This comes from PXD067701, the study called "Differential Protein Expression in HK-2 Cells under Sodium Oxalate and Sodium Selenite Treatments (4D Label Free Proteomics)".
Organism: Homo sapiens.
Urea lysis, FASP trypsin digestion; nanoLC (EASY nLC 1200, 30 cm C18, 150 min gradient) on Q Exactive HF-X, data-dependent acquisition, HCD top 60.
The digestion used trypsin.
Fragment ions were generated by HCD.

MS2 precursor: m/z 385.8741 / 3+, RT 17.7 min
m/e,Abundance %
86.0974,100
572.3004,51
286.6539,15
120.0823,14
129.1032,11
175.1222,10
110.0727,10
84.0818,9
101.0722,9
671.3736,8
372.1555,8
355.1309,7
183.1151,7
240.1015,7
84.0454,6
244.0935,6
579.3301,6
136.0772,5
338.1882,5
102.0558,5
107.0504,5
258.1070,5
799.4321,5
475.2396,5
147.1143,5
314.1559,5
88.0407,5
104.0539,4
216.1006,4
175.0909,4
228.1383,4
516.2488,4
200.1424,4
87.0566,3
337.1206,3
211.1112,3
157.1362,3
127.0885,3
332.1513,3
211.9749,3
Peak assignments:
immonium E-H2O	84.0454
immonium L/I	86.0974
immonium N	87.0566
immonium Q	101.0722
immonium E	102.0558
immonium H	110.0727
immonium Y	136.0772
y1	175.1222
a2	200.1424
b2-NH3	211.1112
b2	228.1383
y4(2+)	286.6539
y2	338.1882
int(NEQ)	372.1555
y3	475.2396
y4	572.3004
y5	671.3736
y6	799.4321
Sequence: LNEQVPHYR
Est. probability: 0.99
Theoretical neutral mass: 1154.5833 Da | Backbone bonds with an ion: 7 of 8 | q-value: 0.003 | Protein match: Casein kinase II subunit beta (CSNK2B, P67870) | Location: 39-47 | Neutral mass: 1154.600 Da | Termini: one end was not made by the enzyme | Order taken from the database: L1-N2